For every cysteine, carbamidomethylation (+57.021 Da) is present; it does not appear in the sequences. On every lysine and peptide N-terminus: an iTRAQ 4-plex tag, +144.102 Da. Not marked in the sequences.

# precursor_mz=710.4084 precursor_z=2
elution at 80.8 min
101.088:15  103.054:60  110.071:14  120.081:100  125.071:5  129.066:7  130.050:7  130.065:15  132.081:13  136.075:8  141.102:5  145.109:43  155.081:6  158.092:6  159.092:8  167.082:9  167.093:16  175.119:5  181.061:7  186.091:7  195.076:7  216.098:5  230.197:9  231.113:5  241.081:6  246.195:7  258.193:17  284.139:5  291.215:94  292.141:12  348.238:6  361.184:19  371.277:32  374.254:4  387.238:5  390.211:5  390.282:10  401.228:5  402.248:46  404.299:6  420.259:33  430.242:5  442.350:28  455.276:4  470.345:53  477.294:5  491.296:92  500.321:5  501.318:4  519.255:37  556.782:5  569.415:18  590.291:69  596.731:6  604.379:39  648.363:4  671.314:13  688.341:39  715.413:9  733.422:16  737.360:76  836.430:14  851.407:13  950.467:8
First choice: LLVVYPWTQ(+0.98)R
Est. probability: 95%
Next best: none found
Modifications: deamidation on Q9
Chemical formula: C66[13C]3H106N15[15N]O16
Cleavages seen: 6 of 9
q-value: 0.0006
Stretches of unproven order: P6-Q9
Fragment annotation:
101.088:15[?]  103.054:60[?]  110.071:14[?]  120.081:100[?]  125.071:5[?]  129.066:7[?]  130.050:7[?]  130.065:15[?]  132.081:13[?]  136.075:8[Y immonium]  141.102:5[?]  145.109:43[intact tag]  155.081:6[?]  158.092:6[y1-NH3]  159.092:8[W immonium]  167.082:9[?]  167.093:16[?]  175.119:5[y1]  181.061:7[?]  186.091:7[?]  195.076:7[?]  216.098:5[?]  230.197:9[a1]  231.113:5[?]  241.081:6[?]  246.195:7[?]  258.193:17[b1]  284.139:5[?]  291.215:94[?]  292.141:12[?]  348.238:6[?]  361.184:19[?]  371.277:32[b2]  374.254:4[?]  387.238:5[?]  390.211:5[?]  390.282:10[?]  401.228:5[?]  402.248:46[?]  404.299:6[?]  420.259:33[?]  430.242:5[?]  442.350:28[a3]  455.276:4[?]  470.345:53[b3]  477.294:5[?]  491.296:92[?]  500.321:5[?]  501.318:4[?]  519.255:37[?]  556.782:5[?]  569.415:18[b4]  590.291:69[?]  596.731:6[?]  604.379:39[?]  648.363:4[?]  671.314:13[y5-NH3]  688.341:39[y5]  715.413:9[?]  733.422:16[?]  737.360:76[?]  836.430:14[?]  851.407:13[y6]  950.467:8[y7]

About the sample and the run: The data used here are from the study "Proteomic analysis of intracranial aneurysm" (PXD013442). Derived from Homo sapiens. Recorded for this sample: material: brain vessel tissue; groups in itraq mix: control and three intracranial aneurysm subgroups (pooled). Digestion enzyme: trypsin. Instrument and fragmentation method: LTQ Orbitrap, HCD.